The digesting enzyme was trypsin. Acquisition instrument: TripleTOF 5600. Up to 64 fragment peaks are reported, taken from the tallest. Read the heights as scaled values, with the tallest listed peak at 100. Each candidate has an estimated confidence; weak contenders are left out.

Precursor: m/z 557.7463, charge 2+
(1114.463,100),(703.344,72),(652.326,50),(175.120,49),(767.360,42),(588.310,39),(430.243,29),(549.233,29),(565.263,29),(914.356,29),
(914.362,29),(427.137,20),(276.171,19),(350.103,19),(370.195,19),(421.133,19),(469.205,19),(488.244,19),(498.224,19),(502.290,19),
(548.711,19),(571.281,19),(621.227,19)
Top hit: LSM(+15.99)DSAAM(+15.99)TR, confident, 99%
Mods: oxidation on M3 and oxidation on M8
Monoisotopic mass: 1113.4794 Da
Precursor error: -1.3 ppm
Matched intensity: 56%
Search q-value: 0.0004
Neutral mass: 1113.478 Da
Order not fixed by the main ion series: L1-S2, A6-M8
Annotated peaks:
* 703.34 = y7-CH4SO
* 652.33 = y6
* 175.12 = y1
* 767.36 = y7
* 588.31 = y6-CH4SO
* 430.24 = y4-CH4SO
* 549.23 = prec-NH3²⁺
* 565.26 = y5
* 914.36 = y8
* 276.17 = y2
* 350.10 = int. SM(+15.99)D